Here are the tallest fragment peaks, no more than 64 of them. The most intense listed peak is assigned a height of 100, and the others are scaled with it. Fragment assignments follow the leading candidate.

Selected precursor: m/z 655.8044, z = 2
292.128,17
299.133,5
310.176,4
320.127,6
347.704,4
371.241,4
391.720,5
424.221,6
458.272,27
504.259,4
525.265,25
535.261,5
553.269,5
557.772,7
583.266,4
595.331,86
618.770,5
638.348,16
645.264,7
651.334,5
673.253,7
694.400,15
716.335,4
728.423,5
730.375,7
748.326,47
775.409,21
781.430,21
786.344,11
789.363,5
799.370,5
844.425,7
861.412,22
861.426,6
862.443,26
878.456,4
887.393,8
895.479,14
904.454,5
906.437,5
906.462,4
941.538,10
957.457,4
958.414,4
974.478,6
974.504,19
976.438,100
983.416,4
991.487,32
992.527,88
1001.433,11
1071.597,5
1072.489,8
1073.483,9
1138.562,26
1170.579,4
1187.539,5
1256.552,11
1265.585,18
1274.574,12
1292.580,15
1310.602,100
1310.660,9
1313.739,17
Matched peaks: a(2) at 292.13, y(2) at 310.18, b(2) at 320.13, y(3) at 424.22, y(4) at 525.27, y(5) at 638.35, a(5) at 645.26, b(5) at 673.25, y(6) at 775.41, b(6) at 786.34, y(7)-H2O at 844.43, y(7) at 862.44, b(7) at 887.39, b(8)-H2O at 983.42, y(8) at 991.49, b(8) at 1001.43, y(9) at 1138.56, prec at 1310.60
Assignment: (cam)-DFESHITNYK
How sure: tentative, 50%
Runners-up: D(cam)FESHITNYK (tentative, 40%)
Protein: Eukaryotic translation initiation factor 3 subunit C (Eif3c, Q8R1B4)

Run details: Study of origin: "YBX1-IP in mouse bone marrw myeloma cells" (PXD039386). Species sampled: Mus musculus. Proteins interacting with YBX1 were immunoprecipitated from total lysate of mouse bone marrow myeloma cells using a YBX1 antibody and identified by mass spectrometry. Experimental condition: material: bone marrow myeloma cells; treatment: immunoprecipitation with anti-YBX1 antibody; extract: YBX1 immunoprecipitate, in-gel trypsin digest. Cleavage enzyme: trypsin. Instrument used: Q Exactive HF. Fragmentation used: CID.